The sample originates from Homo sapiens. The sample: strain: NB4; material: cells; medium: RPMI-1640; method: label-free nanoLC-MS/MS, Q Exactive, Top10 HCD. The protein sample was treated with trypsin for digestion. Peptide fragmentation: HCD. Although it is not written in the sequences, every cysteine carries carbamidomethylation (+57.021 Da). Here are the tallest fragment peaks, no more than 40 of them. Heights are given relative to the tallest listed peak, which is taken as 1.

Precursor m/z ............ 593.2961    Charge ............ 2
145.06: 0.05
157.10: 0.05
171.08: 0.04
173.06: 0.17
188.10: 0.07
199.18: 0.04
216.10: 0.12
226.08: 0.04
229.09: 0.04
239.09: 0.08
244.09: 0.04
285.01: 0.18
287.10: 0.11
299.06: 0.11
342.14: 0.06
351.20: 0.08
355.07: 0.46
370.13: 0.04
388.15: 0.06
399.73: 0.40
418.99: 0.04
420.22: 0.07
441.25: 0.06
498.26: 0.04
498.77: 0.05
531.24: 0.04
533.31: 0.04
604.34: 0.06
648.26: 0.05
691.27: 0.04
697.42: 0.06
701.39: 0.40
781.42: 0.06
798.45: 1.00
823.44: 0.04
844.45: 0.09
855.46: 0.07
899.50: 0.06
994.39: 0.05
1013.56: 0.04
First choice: (carb)-ENTPPALSGTR (0.99)
Chemical formula: C48H80N16O19
Precursor error: -0.8 ppm
Backbone bonds with an ion: 7 of 10
Taxon: Homo sapiens
Neutral mass: 1184.578 Da
What each peak is: y4 at 420.22, y5 at 533.31, y6 at 604.34, y7 at 701.39, y7++ at 351.20, y8 at 798.45, y8++ at 399.73, y9 at 899.50, b1 at 173.06, b2 at 287.10, b3 at 388.15, y8-NH3 at 781.42, y9-H2O++ at 441.25, y10-H2O++ at 498.26, b3-H2O at 370.13, a1 at 145.06, internal NT-CO at 188.10, internal NT at 216.10, y10-H2O++ M+1 at 498.77